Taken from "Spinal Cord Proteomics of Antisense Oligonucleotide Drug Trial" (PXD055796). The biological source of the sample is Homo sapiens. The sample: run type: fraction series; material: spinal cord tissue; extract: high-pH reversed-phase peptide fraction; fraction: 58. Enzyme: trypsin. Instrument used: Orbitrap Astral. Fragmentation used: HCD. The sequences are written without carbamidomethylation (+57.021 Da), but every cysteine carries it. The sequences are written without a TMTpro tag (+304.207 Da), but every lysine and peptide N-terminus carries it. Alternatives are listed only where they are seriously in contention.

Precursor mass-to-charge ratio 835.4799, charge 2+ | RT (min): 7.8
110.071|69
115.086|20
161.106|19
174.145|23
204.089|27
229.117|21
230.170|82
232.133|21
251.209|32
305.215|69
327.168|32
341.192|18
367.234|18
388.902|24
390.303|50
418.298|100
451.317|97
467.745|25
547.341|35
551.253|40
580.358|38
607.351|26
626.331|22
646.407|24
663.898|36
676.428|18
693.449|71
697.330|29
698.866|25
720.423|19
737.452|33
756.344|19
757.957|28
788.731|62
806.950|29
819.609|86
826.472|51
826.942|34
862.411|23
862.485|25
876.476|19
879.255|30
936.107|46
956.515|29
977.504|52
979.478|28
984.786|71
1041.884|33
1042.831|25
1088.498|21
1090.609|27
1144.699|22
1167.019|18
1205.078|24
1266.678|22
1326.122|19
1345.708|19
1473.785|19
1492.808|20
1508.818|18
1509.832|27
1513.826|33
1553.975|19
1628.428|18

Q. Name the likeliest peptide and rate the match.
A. LEVTDDLEK, 99%

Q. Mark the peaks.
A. 305.215 (whole tag), 390.303 (a1), 418.298 (b1), 451.317 (y1), 547.341 (b2), 580.358 (y2), 646.407 (b3), 676.428 (y3-17), 693.449 (y3), 826.472 (parent-18^2), 862.485 (b5), 977.504 (b6), 1090.609 (b7)

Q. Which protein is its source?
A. Protein phosphatase 1A (PPM1A, P35813), residues 258 to 266.